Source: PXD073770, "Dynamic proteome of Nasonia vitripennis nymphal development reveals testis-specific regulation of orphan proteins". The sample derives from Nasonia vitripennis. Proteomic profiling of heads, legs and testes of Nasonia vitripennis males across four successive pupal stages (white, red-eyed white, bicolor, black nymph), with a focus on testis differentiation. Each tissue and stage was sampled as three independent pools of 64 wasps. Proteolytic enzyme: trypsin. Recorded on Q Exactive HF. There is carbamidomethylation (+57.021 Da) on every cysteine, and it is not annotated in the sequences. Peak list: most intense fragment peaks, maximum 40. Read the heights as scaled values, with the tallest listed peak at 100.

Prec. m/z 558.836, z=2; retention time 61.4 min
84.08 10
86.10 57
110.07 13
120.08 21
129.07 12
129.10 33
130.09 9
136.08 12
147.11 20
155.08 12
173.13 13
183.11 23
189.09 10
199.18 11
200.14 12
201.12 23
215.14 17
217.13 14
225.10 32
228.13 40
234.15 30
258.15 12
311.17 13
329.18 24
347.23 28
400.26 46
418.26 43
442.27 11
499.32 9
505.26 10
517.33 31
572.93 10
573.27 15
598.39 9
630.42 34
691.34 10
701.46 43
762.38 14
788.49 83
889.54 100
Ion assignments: {"K-NH3 immonium": 84.08, "L/I immonium": 86.10, "b2": 129.07, "y1-H2O": 129.10, "y1-NH3": 130.09, "y1": 147.11, "int(VT-CO)": 173.13, "int(VT-H2O)": 183.11, "int(TS)": 189.09, "a3": 200.14, "int(VT)": 201.12, "b3": 228.13, "y2": 234.15, "int(GVT)": 258.15, "b4-H2O": 311.17, "b4": 329.18, "y3": 347.23, "y4-H2O": 400.26, "y4": 418.26, "y5-H2O": 499.32, "y5": 517.33, "y6": 630.42, "y7": 701.46, "y8": 788.49, "y9": 889.54}
Top hit: AGVTSALVALSK
Est. probability: 99%
Other contenders: none in contention
Chemical formula: C49H89N13O16 | Calculated mass: 1115.6550 Da | Explained intensity: 78% | Cleavages seen: 10 of 11